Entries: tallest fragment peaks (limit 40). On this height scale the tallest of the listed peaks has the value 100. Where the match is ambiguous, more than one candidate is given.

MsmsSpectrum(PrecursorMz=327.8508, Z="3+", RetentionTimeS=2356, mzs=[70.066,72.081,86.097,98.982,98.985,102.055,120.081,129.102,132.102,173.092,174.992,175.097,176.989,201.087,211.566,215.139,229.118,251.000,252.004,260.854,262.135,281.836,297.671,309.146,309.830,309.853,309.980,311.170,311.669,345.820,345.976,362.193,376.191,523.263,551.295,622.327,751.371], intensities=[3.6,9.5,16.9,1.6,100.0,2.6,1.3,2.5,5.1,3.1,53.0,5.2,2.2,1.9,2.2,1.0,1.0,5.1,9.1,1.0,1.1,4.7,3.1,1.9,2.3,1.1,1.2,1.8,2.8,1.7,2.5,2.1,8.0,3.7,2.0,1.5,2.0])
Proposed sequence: AEKGHVEVL
Reliability: 99%
Chemical formula: C43H72N12O14; Calculated monoisotopic mass: 980.5291 Da; Intensity explained: 22%; Bond coverage: 5 of 8; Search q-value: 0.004; From protein: 2-5A-dependent ribonuclease (RNASEL, Q05823); Species: Homo sapiens; Precursor neutral mass: 980.531 Da; Order not shown by the fragments: A1-E2, K3-H5
Fragment assignments: {"immonium V": 72.08, "immonium L/I": 86.10, "immonium E": 102.06, "y1": 132.10, "a2": 173.09, "b2": 201.09, "b5++": 262.14, "b3-H2O": 311.17, "b6++": 311.67, "b7++": 376.19, "b5": 523.26, "b6": 622.33, "b7": 751.37}

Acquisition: The sample is from Homo sapiens. The study examines how knocking out single genes of the HLA class I antigen processing and presentation machinery (B2M, TAP1, TAP2, TAPBP, IRF2, PDIA3, ERAP1, GANAB, SPPL3, CANX, CALR) in isogenic HAP1 cells changes the presented immunopeptidome compared with wild type cells. Three biological replicates per clone were immunoprecipitated for HLA-I peptides and measured by DDA and DIA, alongside shotgun proteomics. Sample conditions: strain: HAP1; material: cultured cells; extract: HLA class I immunopeptides (W6/32 immunoprecipitation). The peptides were analyzed without enzymatic digestion. Instrument = Q Exactive HF; fragmentation = HCD.